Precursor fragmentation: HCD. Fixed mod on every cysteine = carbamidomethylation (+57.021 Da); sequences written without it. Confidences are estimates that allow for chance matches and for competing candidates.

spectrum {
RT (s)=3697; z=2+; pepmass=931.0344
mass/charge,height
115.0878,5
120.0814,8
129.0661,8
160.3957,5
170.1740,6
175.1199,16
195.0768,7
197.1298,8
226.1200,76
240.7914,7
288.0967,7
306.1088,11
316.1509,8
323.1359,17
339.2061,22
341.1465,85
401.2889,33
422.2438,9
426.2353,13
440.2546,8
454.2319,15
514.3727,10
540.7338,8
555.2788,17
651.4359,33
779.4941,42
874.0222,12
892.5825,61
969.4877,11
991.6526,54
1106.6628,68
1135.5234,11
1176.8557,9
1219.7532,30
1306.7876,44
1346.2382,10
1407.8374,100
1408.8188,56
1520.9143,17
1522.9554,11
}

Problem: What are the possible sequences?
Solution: DPQITSLDVLQHILIR
Confidence in the match: firm, 99%

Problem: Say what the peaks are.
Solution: 175.1199 -> y1, 195.0768 -> b2-H2O, 226.1200 -> int PQ, 316.1509 -> int SLD, 323.1359 -> b3-H2O, 339.2061 -> int PQI, 341.1465 -> b3, 401.2889 -> y3, 426.2353 -> a4, 440.2546 -> int PQIT, 454.2319 -> b4, 514.3727 -> y4, 555.2788 -> b5, 651.4359 -> y5, 779.4941 -> y6, 892.5825 -> y7, 969.4877 -> b9, 991.6526 -> y8, 1106.6628 -> y9, 1219.7532 -> y10, 1306.7876 -> y11, 1407.8374 -> y12, 1520.9143 -> y13

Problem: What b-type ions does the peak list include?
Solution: b3, b4, b5 and b9.

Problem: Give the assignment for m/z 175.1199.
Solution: The peak at m/z 175.1199 comes from y1, that is, the last residue (R), charge 1+.

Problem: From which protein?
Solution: TBC1 domain family member 25 (TBC1D25, Q3MII6), residues 57 to 72.